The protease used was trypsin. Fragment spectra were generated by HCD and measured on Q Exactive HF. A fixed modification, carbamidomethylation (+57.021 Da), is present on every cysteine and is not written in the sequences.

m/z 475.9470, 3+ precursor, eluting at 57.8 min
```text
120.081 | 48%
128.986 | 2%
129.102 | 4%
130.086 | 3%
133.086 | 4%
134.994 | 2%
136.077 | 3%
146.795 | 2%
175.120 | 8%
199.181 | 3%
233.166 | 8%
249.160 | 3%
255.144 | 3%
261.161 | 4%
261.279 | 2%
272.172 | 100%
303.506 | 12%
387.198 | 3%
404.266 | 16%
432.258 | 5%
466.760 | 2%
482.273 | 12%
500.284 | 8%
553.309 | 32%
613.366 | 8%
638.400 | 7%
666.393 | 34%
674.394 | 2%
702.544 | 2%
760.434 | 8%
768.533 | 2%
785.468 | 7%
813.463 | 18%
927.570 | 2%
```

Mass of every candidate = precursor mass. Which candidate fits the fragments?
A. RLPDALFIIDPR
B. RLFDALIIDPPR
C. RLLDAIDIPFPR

Select A (RLPDALFIIDPR).

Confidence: secure
Fragment assignments: 120.081 = imm F; 175.120 = y(1); 233.166 = int(LF-CO); 255.144 = y(2)-NH3; 261.161 = int(LF); 272.172 = y(2); 387.198 = y(3); 482.273 = b(4); 500.284 = y(4); 553.309 = b(5); 613.366 = y(5); 638.400 = a(6); 666.393 = b(6); 760.434 = y(6); 785.468 = a(7); 813.463 = b(7)